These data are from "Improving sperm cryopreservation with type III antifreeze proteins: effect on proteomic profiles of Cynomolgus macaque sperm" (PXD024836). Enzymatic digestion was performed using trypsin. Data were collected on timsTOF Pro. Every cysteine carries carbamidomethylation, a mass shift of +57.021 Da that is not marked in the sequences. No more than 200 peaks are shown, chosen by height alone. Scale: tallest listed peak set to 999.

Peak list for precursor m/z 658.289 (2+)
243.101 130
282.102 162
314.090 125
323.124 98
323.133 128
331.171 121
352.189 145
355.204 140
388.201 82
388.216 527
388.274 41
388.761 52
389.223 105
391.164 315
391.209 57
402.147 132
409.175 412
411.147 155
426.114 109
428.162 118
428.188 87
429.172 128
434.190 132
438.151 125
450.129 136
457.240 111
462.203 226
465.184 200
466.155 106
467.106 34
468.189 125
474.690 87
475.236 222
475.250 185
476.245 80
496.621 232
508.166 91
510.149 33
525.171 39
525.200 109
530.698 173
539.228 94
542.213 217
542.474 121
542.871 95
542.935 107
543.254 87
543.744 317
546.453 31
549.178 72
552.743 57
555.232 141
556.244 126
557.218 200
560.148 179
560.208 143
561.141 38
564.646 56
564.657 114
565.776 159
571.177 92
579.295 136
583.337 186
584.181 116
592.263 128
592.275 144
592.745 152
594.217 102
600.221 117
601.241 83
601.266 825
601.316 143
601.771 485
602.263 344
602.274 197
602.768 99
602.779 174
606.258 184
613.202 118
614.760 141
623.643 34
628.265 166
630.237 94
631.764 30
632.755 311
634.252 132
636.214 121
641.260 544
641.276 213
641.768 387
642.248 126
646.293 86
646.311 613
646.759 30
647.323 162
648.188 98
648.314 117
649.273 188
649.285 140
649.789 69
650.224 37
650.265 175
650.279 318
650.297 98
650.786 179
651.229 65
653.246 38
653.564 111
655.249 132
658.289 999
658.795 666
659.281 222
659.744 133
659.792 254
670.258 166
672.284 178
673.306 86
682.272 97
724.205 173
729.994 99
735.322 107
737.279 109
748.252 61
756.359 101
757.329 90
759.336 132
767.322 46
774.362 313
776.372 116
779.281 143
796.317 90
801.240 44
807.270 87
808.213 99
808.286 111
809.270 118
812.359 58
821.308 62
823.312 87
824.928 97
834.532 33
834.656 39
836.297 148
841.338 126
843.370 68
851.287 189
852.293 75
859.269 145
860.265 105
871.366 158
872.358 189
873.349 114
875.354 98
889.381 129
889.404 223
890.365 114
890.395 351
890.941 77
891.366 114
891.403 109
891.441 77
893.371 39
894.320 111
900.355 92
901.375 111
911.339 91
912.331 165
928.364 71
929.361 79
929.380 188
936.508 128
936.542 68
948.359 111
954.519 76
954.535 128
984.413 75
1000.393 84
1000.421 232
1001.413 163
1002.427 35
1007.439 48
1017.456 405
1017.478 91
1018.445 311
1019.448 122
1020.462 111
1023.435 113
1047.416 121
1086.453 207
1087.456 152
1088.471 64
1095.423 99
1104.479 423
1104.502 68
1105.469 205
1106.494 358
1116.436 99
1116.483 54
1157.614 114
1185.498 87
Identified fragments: 282.102 (b3-NH3), 388.216 (y4), 389.223 (y4 isotope), 409.175 (b4-H2O), 429.172 (int(QDQG)), 457.240 (y5-H2O), 475.250 (y5), 525.200 (b5-NH3), 542.213 (b5), 543.744 (y11-H2O 2+), 552.743 (y11 2+), 592.275 (y12-H2O 2+), 601.266 (y12 2+), 601.771 (y12 2+ isotope), 602.274 (y12 2+ 2nd isotope), 602.779 (y12 2+ 3rd isotope), 646.311 (y7), 649.285 (parent-H2O 2+), 649.789 (parent-H2O 2+ isotope), 653.246 (b6-NH3), 658.289 (parent 2+), 658.795 (parent 2+ isotope), 756.359 (y8-H2O), 757.329 (y8-NH3), 774.362 (y8), 823.312 (b8-H2O), 841.338 (b8), 872.358 (y9-NH3), 889.404 (y9), 911.339 (b9-NH3), 928.364 (b9), 929.361 (b9 isotope), 1000.421 (y10-NH3), 1017.456 (y10), 1086.453 (y11-H2O), 1087.456 (y11-H2O isotope), 1095.423 (b11-NH3), 1104.479 (y11)
Peptide call: NPSQDQGNSPSGK [0.99]
PTMs: none; Formula: C51H82N18O23; Calculated mass: 1314.5800 Da; Neutral mass: 1314.563 Da; Peptide ends: one end was not made by the enzyme